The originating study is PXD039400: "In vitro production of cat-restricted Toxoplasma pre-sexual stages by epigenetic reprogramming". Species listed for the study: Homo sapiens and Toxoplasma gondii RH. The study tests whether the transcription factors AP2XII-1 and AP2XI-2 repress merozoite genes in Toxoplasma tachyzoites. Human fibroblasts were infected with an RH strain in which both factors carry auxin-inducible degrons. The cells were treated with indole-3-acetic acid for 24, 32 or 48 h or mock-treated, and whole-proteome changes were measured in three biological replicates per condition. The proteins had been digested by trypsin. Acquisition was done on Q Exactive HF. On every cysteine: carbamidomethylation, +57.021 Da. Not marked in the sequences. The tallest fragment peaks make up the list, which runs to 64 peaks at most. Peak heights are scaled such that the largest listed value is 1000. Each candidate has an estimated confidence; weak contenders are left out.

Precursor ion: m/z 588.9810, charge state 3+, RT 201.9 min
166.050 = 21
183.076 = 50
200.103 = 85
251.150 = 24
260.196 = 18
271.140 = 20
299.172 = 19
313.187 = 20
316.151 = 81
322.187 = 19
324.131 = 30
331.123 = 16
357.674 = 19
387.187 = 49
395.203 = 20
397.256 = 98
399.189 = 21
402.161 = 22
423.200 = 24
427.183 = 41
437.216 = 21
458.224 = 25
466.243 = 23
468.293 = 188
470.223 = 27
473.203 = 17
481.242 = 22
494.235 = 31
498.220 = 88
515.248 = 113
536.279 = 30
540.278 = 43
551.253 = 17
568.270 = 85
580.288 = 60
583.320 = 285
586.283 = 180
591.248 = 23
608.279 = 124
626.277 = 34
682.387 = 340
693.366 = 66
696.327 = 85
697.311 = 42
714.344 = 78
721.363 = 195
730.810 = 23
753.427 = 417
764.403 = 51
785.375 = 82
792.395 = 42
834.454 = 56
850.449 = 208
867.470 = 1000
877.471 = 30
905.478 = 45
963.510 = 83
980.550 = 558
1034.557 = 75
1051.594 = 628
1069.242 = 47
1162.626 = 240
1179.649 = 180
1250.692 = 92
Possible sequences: {"AQSDLAQALNAVDAHLK": 0.99}
Molecular formula: C75H125N23O26 | Precursor error: +2.6 ppm | Explained intensity: 82% | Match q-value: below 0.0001 | Observed mass: 1763.921 Da
Assigned peaks:
166.050 = 21 [?]
183.076 = 50 [b_2-NH3]
200.103 = 85 [b_2]
251.150 = 24 [int(HL)]
260.196 = 18 [y_2]
271.140 = 20 [int(AQA)]
299.172 = 19 [int(ALN)]
313.187 = 20 [int(LAQ)]
316.151 = 81 [int(SDL)]
322.187 = 19 [int(AHL)]
324.131 = 30 [int(DAH)]
331.123 = 16 [int(QSD)]
357.674 = 19 [?]
387.187 = 49 [int(SDLA)]
395.203 = 20 [?]
397.256 = 98 [y_3]
399.189 = 21 [?]
402.161 = 22 [b_4]
423.200 = 24 [int(VDAH)]
427.183 = 41 [?]
437.216 = 21 [int(DAHL)]
458.224 = 25 [?]
466.243 = 23 [?]
468.293 = 188 [y_4]
470.223 = 27 [?]
473.203 = 17 [?]
481.242 = 22 [?]
494.235 = 31 [?]
498.220 = 88 [b_5-NH3]
515.248 = 113 [b_5]
536.279 = 30 [?]
540.278 = 43 [?]
551.253 = 17 [?]
568.270 = 85 [b_6-H2O]
580.288 = 60 [?]
583.320 = 285 [y_5]
586.283 = 180 [b_6]
591.248 = 23 [?]
608.279 = 124 [?]
626.277 = 34 [?]
682.387 = 340 [y_6]
693.366 = 66 [?]
696.327 = 85 [b_7-H2O]
697.311 = 42 [b_7-NH3]
714.344 = 78 [b_7]
721.363 = 195 [?]
730.810 = 23 [?]
753.427 = 417 [y_7]
764.403 = 51 [?]
785.375 = 82 [b_8]
792.395 = 42 [?]
834.454 = 56 [?]
850.449 = 208 [y_8-NH3]
867.470 = 1000 [y_8]
877.471 = 30 [?]
905.478 = 45 [?]
963.510 = 83 [?]
980.550 = 558 [y_9]
1034.557 = 75 [y_10-NH3]
1051.594 = 628 [y_10]
1069.242 = 47 [?]
1162.626 = 240 [y_11-NH3]
1179.649 = 180 [y_11]
1250.692 = 92 [y_12]